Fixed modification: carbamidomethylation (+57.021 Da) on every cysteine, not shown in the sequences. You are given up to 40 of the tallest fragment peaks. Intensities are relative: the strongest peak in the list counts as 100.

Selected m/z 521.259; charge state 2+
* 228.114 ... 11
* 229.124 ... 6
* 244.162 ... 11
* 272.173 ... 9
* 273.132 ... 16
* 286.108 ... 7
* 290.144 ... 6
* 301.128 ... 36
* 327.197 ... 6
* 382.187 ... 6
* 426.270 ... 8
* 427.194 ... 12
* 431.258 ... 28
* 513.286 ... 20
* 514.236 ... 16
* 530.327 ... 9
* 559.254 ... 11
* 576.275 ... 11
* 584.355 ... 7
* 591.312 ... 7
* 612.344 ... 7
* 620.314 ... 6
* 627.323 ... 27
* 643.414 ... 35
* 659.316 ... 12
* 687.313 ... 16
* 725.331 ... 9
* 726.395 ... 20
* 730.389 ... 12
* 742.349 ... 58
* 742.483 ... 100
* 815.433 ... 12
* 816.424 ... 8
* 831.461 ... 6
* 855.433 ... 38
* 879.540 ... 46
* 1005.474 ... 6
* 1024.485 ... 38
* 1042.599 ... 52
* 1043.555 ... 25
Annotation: y2 +N[Deamidated]R 290.14, y4 +SH 514.24, y5 +L 627.32, y6 +D 742.35, y7 +L 855.43, y6-NH3 725.33, a2 272.17
Candidate: WLDLSHN[Deamidated]R
Estimated probability: 95%
Close rivals: none
Modified residues: deamidation on N7; Calculated monoisotopic mass: 1040.5039 Da

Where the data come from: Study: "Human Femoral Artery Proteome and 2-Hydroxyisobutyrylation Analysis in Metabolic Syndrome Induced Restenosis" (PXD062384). The sample comes from Homo sapiens. Digestion enzyme: trypsin. Run on timsTOF Pro. The peak lists were processed by MaxQuant, which moves fragments of known charge to their 1+ m/z.